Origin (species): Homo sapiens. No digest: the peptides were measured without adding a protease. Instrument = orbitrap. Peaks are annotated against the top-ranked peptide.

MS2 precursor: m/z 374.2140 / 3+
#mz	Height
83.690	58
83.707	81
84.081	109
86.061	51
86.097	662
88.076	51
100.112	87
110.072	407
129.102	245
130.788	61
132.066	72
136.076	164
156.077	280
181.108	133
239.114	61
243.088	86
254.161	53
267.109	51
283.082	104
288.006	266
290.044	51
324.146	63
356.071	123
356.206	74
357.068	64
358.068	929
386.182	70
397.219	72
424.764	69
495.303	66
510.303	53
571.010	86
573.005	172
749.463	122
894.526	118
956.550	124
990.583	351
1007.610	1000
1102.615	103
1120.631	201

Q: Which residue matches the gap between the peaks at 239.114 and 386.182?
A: Gap 147.068: phenylalanine (F), residue mass 147.068.

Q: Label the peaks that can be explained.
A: 156.08 is y1 +H, 397.22 is y3 +LQ, 510.30 is y4 +I, 239.11 is b2 +HT, 386.18 is b3 +F, 267.11 is y2-17, 1120.63 is parent, 84.08 is Imm-K-17, 86.10 is Imm-L/I, 110.07 is Imm-H

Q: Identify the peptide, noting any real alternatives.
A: HTFPKILQH (confident)

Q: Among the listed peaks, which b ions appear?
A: b2 and b3.

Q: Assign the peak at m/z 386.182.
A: m/z 386.182 = b3; the first 3 residues (HTF), charge 1+.